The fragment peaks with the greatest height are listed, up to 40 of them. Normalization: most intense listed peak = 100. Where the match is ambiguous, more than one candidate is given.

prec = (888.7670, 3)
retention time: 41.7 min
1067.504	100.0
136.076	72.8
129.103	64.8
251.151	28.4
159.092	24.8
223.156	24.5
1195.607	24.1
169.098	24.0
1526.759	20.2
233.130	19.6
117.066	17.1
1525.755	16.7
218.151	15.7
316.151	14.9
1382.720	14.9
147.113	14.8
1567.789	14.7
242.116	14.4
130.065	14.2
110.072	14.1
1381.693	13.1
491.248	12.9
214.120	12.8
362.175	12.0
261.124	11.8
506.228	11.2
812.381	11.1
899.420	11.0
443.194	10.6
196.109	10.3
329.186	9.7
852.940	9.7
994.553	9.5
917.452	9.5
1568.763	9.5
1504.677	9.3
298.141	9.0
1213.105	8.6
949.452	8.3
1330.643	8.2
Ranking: {"(+57.02)-SPYTLDSLYWSVKPASSSFGSEAK": "doubtful"}
Neutral mass: 2663.279 Da
Fragment matches: {"a1": 117.066, "y1-H2O": 129.103, "Y immonium": 136.076, "y1": 147.113, "W immonium": 159.092, "PA internal": 169.098, "a2": 214.120, "y2": 218.151, "PY-CO internal": 233.130, "b2": 242.116, "PY internal": 261.124, "LDS-H2O internal": 298.141, "LDS internal": 316.151, "y3-H2O": 329.186, "PYT internal": 362.175, "y5": 491.248, "b4": 506.228, "y8": 812.381, "y9": 899.420, "y11": 1067.504, "y12": 1195.607, "y14": 1381.693, "y15": 1567.789}

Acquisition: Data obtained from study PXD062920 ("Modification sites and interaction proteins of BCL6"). organism=Homo sapiens. Conditions of this sample: material: BCL6 immunocomplex gel band; extract: BCL6 immunoprecipitation, in-gel trypsin digest; treatment: bait: BCL6. Protease: trypsin. Spectra were recorded on Orbitrap Fusion Lumos using HCD fragmentation.